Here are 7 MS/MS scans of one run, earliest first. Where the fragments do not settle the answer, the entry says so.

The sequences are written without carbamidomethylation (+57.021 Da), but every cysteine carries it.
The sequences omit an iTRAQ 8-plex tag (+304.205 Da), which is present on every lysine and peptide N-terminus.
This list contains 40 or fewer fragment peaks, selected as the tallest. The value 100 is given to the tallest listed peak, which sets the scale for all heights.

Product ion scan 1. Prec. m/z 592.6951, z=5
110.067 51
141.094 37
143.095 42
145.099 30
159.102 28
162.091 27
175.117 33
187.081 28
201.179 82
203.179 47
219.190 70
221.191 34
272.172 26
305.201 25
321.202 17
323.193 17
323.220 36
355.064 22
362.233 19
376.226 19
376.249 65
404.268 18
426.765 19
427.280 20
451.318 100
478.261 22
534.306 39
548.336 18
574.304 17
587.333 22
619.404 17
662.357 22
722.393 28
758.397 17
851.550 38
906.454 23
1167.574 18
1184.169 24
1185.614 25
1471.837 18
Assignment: no peptide assigned

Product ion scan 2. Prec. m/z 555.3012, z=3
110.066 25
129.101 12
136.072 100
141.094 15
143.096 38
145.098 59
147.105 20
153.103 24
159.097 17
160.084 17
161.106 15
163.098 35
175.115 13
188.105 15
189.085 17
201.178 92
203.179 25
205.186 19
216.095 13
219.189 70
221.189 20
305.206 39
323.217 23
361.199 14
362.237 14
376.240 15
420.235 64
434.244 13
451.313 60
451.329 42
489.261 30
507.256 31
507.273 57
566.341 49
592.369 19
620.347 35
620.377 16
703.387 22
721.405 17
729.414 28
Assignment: DSLTSQYNK
Posterior probability: 0.65
Annotated peaks: 451.313 -> y1, 420.235 -> b1, 507.273 -> b2, 620.347 -> b3, 721.405 -> b4, 489.261 -> b2-18, 703.387 -> b4-18, 136.072 -> imm Y

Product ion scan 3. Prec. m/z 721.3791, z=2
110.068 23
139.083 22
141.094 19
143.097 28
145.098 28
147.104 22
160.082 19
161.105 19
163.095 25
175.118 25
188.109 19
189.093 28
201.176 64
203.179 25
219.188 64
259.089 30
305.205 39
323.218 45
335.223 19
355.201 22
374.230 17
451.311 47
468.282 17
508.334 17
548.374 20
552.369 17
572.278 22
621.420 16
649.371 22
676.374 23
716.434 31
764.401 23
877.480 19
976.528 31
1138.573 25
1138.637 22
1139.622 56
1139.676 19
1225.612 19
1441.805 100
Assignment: unassigned

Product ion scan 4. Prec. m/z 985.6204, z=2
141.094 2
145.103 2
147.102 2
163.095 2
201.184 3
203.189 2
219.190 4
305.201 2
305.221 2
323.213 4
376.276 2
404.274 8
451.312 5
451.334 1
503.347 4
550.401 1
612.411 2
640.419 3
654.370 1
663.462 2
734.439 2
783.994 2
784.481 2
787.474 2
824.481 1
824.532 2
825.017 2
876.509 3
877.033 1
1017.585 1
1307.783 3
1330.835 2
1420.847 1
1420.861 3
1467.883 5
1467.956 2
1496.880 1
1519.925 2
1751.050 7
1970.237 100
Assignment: VVHFKGSRK
Posterior probability: 0.75
Annotated peaks: 451.312 -> y1, 1330.835 -> y6, 1467.883 -> y7, 783.994 -> y8(2+), 404.274 -> b1, 503.347 -> b2, 640.419 -> b3, 787.474 -> b4, 1519.925 -> b8, 734.439 -> y4-17, 612.411 -> a3, 1970.237 -> precursor

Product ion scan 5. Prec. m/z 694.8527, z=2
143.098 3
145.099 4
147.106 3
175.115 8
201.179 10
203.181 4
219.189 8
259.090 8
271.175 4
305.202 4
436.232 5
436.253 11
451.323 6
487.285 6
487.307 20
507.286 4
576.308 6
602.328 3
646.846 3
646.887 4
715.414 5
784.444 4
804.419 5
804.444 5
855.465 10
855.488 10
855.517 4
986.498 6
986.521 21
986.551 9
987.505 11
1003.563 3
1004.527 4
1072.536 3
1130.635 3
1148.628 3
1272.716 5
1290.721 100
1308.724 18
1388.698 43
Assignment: none found

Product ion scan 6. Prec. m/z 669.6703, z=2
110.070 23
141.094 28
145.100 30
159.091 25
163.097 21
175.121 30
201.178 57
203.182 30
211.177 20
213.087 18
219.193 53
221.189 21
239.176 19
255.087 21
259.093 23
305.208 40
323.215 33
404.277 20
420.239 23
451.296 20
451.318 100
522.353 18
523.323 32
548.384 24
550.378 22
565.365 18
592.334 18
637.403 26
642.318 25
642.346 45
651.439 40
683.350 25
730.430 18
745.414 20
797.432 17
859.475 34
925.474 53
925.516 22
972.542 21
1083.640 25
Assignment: no reliable match

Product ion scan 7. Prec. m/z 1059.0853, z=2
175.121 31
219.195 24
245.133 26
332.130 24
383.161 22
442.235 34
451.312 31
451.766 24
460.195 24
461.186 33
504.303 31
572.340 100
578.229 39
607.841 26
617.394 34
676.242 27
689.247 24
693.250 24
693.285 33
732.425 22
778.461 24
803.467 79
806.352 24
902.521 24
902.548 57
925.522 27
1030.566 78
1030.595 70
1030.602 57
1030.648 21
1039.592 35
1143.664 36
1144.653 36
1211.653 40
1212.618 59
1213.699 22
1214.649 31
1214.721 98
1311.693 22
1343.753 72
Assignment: no reliable match

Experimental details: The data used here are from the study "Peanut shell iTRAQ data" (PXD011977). Sample organism: Arachis hypogaea. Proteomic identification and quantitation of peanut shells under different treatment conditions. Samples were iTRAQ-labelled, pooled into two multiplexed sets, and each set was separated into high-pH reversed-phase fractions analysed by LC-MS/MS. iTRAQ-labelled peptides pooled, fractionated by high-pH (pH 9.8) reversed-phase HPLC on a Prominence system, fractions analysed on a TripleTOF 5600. The sample: run type: fraction series; material: shell; extract: high-pH reversed-phase peptide fraction; itraq channels: mixed treatment conditions. Digest: trypsin. Run on TripleTOF 5600.